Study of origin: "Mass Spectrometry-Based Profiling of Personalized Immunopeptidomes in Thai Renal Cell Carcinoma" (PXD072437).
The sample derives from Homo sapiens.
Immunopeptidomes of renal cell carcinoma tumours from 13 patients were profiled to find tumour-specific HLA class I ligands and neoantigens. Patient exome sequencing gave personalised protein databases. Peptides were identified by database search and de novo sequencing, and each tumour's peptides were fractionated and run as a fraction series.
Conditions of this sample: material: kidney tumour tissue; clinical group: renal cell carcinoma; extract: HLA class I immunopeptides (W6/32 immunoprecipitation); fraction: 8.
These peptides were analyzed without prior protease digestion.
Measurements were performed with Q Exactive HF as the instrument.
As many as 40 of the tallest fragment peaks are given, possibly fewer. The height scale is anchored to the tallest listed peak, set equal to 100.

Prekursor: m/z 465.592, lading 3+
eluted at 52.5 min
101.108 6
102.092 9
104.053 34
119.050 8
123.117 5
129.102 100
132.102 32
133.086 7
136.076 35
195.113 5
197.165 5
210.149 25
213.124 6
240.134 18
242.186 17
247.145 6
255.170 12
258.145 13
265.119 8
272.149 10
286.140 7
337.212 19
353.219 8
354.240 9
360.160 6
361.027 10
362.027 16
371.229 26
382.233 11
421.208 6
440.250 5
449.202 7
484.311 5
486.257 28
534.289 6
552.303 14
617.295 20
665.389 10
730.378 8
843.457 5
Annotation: a1 at 101.108; immonium M at 104.053; y1 at 132.102; immonium Y at 136.076; b2-18 at 240.134; internal-LK at 242.186; b2 at 258.145; b3-18 at 353.219; internal-IDM at 360.160; b3 at 371.229; internal-KEY at 421.208; internal-LLKE at 484.311; b4 at 486.257; y4-18 at 534.289; y4 at 552.303; b5 at 617.295; y5 at 665.389; b6 at 730.378; b7 at 843.457
Leading candidate: KEIDMLLKEYL (confidence 99%)
Elemental formula: C64H107N13O19S | Cleavages seen: 7 of 10 | Protein: Programmed cell death protein 4 (PDCD4, Q53EL6) | Order taken from the database: K1-E2, K8-Y10